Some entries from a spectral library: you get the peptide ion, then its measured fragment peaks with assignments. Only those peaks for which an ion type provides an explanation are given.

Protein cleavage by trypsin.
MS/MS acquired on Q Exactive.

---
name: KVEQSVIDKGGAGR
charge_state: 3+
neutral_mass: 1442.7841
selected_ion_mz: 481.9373
mz: [101.0718,101.1080,102.0556,129.0661,158.0930,159.1134,175.1193,187.1081,198.0882,200.1761,201.1239,210.1605,211.1439,215.1147,216.0981,229.1192,240.0984,244.1301,258.1096,264.6490,327.1306,345.1420,360.2002,400.1933,417.2215,444.2105,485.2772,528.2905,544.2961,545.3165,554.2935,572.3042,599.8134,608.8174,654.3469,660.3422,671.3726,773.4296,872.4912,959.5262,1069.5680,1070.5547]
I: [8,6,6,10,7,6,14,6,6,4,8,4,4,6,4,7,13,8,8,3,12,5,16,5,100,4,3,3,3,77,7,10,5,3,5,67,9,45,17,29,9,8]
label: ["Q immonium","a1","E immonium","int(GA)","y1-NH3","int(SV-CO)","y1","int(SV)","int(QS-H2O)","a2","int(VE-CO)","b2-H2O","b2-NH3","y2-NH3","int(QS)","int(VE)","int(EQ-H2O)","int(DK)","int(EQ)","y6-NH3++","int(EQS-H2O)","int(EQS)","y4","y5-NH3","y5","int(VEQS)","b4","y6-NH3","y11++","y6","b5-H2O","b5","y12-H2O++","y12++","b6-NH3","y7","b6","y8","y9","y10","y11-H2O","y11-NH3"]
Confidence: confident, 99%

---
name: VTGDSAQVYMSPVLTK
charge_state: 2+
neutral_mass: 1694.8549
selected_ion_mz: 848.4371
mz: [101.0700,104.0535,129.1025,131.0819,136.0763,147.1131,159.0768,169.1338,173.1291,183.1132,185.0920,197.1291,200.1034,201.1241,203.0665,215.1385,230.1508,240.1350,242.0769,248.1606,256.0928,260.0887,263.1396,266.1502,274.1040,284.1610,287.1354,310.2134,361.1360,361.2453,373.1724,397.2452,411.2615,513.2319,539.3535,557.3684,641.2870,644.3998,659.2966,775.4369,938.5042,1037.5737,1148.6060,1165.6292]
I: [17,7,22,11,22,28,28,31,45,17,11,39,13,36,10,7,8,19,14,45,14,12,9,7,46,29,16,26,14,47,15,11,9,11,10,100,12,57,12,24,79,26,12,9]
label: ["Q immonium","M immonium","y1-H2O","int(TG-CO)","Y immonium","y1","int(TG)","int(PV-CO)","a2","b2-H2O","int(SP)","int(PV)","int(AQ)","b2","int(DS)","int(LT)","a3","b3-H2O","int(GDS-H2O)","y2","int(TGD-H2O)","int(GDS)","int(VY)","int(SPV-H2O)","int(TGD)","int(SPV)","int(SAQ)","int(PVL)","int(TGDS)","y3","b4","int(SPVL)","int(PVLT)","b6-H2O","y5-H2O","y5","b7-H2O","y6","b7","y7","y8","y9","y10-NH3","y10"]
Confidence: confident, 99%

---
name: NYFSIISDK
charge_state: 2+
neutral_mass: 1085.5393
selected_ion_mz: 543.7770
mz: [120.0812,129.1022,130.0865,136.0758,147.1127,173.1284,201.1234,217.0981,235.1067,250.1191,260.1033,262.1402,278.1139,349.1703,425.1809,462.2560,662.3633,809.4347]
I: [100,24,16,62,16,12,17,4,6,42,3,10,3,22,6,13,17,13]
label: ["F immonium","y1-H2O","y1-NH3","Y immonium","y1","int(SI-CO)","int(SI)","int(FS-H2O)","int(FS)","a2","b2-H2O","y2","b2","y3","b3","y4","y6","y7"]
Confidence: confident, 99%

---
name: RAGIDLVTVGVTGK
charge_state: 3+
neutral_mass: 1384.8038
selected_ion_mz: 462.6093
mz: [112.0871,129.1023,130.0864,147.1126,204.1345,240.1343,258.1446,305.1820,398.2525,496.2504,513.2792,560.3379,626.3627,661.3867,725.4296,808.4662]
I: [5,25,11,17,14,6,14,23,2,6,100,7,38,14,3,8]
label: ["R-NH3 immonium","y1-H2O","y1-NH3","y1","y2","int(TVG-H2O)","int(TVG)","y3","b4","b5-NH3","b5","y6","b6","y7","b7","b8-H2O"]
Confidence: confident, 99%

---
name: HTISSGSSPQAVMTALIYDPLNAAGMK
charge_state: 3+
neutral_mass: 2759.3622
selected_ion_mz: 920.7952
mz: [101.0703,104.0535,110.0721,129.0665,129.1027,136.0761,183.1494,199.1807,211.1451,226.1192,227.1761,239.1148,279.0975,297.1564,325.1881,335.1757,392.1809,396.2243,406.2126,477.2496,583.2833,591.2899,739.3362,757.3539,801.4312,836.3932,916.4515,982.4643,1035.4885,1053.4976,1079.5244,1152.5574,1192.6008,1305.6865,1455.6852]
I: [7,7,12,14,11,25,8,4,4,29,5,11,4,9,10,9,5,9,10,8,4,10,28,31,66,5,14,51,15,100,20,55,7,4,4]
label: ["Q immonium","M immonium","H immonium","int(AG)","y1-H2O","Y immonium","int(PL-CO)","int(LI-CO)","int(PL)","int(PQ)","int(LI)","b2","int(YD)","int(PQA)","int(PLN)","y3","int(IYD)","int(PQAV)","y4","y5","b6","y6","b8-H2O","b8","y8","b9-H2O","y9","b10","b11-H2O","b11","y10","b12","y11","y12","b15"]
Confidence: confident, 99%

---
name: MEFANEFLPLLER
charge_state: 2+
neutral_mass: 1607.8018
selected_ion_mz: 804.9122
mz: [102.0557,104.0532,120.0815,158.0926,175.1198,183.1496,186.0892,211.1443,227.1761,233.0960,243.1359,244.0934,261.0913,400.2154,408.1612,530.3329,627.3837,740.4673,887.5294,1016.5671,1130.6196]
I: [12,15,100,4,41,6,3,7,4,21,4,7,38,5,5,8,44,9,29,14,20]
label: ["E immonium","M immonium","F immonium","y1-NH3","y1","int(LP-CO)","int(AN)","int(LP)","int(LL)","a2","int(LE)","int(NE)","b2","y3-NH3","b3","y4","y5","y6","y7","y8","y9"]
Confidence: confident, 99%